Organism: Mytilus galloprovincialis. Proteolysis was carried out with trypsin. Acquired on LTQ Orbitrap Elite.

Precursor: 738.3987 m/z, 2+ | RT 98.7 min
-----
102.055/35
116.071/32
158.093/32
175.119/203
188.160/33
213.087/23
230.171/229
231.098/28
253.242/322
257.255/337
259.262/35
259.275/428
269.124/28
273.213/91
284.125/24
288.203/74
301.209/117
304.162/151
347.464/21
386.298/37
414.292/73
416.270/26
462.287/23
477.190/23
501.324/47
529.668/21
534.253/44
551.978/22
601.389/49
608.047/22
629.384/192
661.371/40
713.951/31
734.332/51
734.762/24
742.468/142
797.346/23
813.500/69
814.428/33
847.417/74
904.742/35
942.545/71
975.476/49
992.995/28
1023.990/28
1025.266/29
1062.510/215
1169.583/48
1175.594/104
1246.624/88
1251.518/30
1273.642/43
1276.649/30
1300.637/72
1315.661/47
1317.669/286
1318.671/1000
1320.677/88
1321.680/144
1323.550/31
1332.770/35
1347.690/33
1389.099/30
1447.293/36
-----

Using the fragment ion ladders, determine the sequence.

Since the precursor at m/z 738.3987 has charge 2+, its neutral mass is 1474.783 Da.

For the y series, read from the C-terminus and start from water plus a proton (19.018):
y1 175.119: +156.101 = R
y2 304.162: +129.043 = E
y4 534.253: +230.091 = a mass that would fit E + T, or M + V
y6 734.332: +200.079 = a mass that would fit A + E
y7 847.417: +113.085 = L/I
y8 975.476: +128.059 = Q
y9 1062.510: +87.034 = S
y10 1175.594: +113.084 = L/I
Last y ion to whole peptide (MH+): 300.20 = A with the terminal +229.16

From a start of one proton (1.007), the b ions read from the N-terminal end:
b1 301.209: +300.202 = A with the terminal +229.16
b2 414.292: +113.083 = L/I
b3 501.324: +87.032 = S
b4 629.384: +128.060 = Q
b5 742.468: +113.084 = L/I
b6 813.500: +71.032 = A
b7 942.545: +129.045 = E

The steps fix [+229.1629]-ALSQLAE[gap 230.091]ER, where a mass stands for residues that they leave open. Any L could be I.

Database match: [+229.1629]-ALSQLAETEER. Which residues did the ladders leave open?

- TE: calculated 230.090, observed 230.091
Calculated mass 1474.783 Da; observed 1474.783 Da.

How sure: confident, 99%
Matched peaks: immonium E = 102.055; y1-NH3+ = 158.093; y1+ = 175.119; cleaved tag = 230.171; a1+ = 273.213; b1+ = 301.209; y2+ = 304.162; a2+ = 386.298; b2+ = 414.292; b3+ = 501.324; y4+ = 534.253; a4+ = 601.389; b4+ = 629.384; y6+ = 734.332; b5+ = 742.468; b6+ = 813.500; y7+ = 847.417; b7+ = 942.545; y8+ = 975.476; y9+ = 1062.510; y10+ = 1175.594